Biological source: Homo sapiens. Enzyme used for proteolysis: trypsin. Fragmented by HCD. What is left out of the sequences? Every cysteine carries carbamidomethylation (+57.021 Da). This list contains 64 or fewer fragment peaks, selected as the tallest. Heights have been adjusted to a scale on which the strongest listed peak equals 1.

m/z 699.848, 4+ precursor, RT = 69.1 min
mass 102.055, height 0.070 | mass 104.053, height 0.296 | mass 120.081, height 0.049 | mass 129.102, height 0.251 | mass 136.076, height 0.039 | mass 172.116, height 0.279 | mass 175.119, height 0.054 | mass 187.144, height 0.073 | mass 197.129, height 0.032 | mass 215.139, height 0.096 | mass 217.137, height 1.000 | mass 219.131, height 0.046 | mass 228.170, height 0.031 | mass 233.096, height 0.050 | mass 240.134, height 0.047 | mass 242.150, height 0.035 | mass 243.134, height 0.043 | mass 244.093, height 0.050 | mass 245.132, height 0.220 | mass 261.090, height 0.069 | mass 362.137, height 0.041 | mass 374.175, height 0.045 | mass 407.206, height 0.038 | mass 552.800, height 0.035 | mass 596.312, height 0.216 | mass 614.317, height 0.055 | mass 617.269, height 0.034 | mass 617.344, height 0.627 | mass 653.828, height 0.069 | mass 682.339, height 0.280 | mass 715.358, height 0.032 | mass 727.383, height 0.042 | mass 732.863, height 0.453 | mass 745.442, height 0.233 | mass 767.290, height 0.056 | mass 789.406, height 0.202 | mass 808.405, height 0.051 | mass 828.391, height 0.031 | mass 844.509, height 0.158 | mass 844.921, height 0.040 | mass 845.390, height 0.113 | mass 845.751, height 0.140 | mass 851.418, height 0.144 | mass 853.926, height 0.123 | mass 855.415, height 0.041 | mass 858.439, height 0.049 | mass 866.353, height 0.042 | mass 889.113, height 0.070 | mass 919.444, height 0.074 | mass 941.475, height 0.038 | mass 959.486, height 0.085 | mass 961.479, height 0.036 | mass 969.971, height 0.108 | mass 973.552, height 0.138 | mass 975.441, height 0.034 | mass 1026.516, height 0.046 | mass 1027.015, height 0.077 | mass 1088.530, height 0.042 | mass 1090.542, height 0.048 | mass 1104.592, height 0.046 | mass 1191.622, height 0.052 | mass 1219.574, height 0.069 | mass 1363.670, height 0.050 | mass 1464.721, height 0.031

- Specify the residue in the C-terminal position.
  Arginine (R)

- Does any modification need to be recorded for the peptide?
  No reportable modification.

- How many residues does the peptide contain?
  Residue count: 24.

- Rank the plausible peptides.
  - MIENEKLTMELTGDSMEVKPIMTR	0.99

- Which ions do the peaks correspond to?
  a2 = 217.137 | y5 = 617.344 | y13 2+ = 732.863 | Imm-M = 104.053 | y12 2+ = 682.339 | y6 = 745.442 | b2 = 245.132 | y10 2+ = 596.312 | y14 2+ = 789.406 | y7 = 844.509 | y22 3+ = 851.418 | y8 = 973.552 | y15 2+ = 853.926 | y17 2+ = 969.971 | int(LT) = 215.139 | b8 = 959.486 | y18 2+ isotope = 1027.015 | y16 2+ = 919.444 | int(LT-CO) = 187.144 | y23 3+ = 889.113 | Imm-E = 102.055 | int(ME) = 261.090 | y11 2+ = 653.828 | b10 = 1219.574 | y1 = 175.119 | y10 = 1191.622 | y21 3+ = 808.405 | int(EN) = 244.093 | int(TM) = 233.096 | y12 = 1363.670 | b7 = 858.439 | y18 2+ = 1026.516 | y9 = 1104.592 | b3 = 374.175 | int(IE) = 243.134 | y19 3+ = 727.383 | int(TME) = 362.137 | y15-H2O 2+ = 844.921 | y3 = 407.206 | b8-H2O = 941.475 | y9 2+ = 552.800 | int(LT-H2O) = 197.129 | int(VK) = 228.170 | y13 = 1464.721

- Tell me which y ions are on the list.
  y1, y3, y5, y6, y7, y8, y9, y10, y11, y12, y13, y14, y15, y16, y17, y18, y19, y21, y22 and y23.

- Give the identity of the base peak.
  m/z 217.137 is a2: the first 2 residues (MI), charge 1+, minus CO.

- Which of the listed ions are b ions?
  b2, b3, b7, b8 and b10.